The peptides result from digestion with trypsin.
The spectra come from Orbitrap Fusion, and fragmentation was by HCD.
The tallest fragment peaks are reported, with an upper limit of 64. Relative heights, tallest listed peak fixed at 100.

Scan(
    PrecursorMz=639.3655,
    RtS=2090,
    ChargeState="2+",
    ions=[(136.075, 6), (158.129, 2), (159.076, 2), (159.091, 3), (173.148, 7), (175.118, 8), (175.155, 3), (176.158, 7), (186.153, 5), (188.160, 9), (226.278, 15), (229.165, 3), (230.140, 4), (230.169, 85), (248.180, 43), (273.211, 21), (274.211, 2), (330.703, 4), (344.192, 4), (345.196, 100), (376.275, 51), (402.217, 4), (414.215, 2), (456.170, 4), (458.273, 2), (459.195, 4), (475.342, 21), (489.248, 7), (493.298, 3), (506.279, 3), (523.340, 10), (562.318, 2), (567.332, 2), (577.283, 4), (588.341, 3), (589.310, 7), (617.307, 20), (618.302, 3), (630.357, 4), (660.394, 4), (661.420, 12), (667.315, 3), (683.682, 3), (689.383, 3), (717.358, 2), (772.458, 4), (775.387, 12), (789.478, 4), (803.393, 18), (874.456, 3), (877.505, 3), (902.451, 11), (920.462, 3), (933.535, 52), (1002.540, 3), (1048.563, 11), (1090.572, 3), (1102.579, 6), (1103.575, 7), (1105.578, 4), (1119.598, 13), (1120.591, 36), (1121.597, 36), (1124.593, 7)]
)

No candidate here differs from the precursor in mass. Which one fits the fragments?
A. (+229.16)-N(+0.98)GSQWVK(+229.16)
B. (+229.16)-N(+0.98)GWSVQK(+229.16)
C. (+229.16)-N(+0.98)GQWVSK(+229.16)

Option A.

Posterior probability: 0.99
Annotation: 159.091 -> immonium W | 230.169 -> whole tag | 345.196 -> b1 | 376.275 -> y1 | 402.217 -> b2 | 414.215 -> internal QWV | 459.195 -> internal GSQW | 475.342 -> y2 | 489.248 -> b3 | 589.310 -> a4 | 617.307 -> b4 | 630.357 -> parent-H2O²⁺ | 661.420 -> y3 | 772.458 -> y4-NH3 | 775.387 -> a5 | 789.478 -> y4 | 803.393 -> b5 | 874.456 -> a6 | 902.451 -> b6 | 933.535 -> y6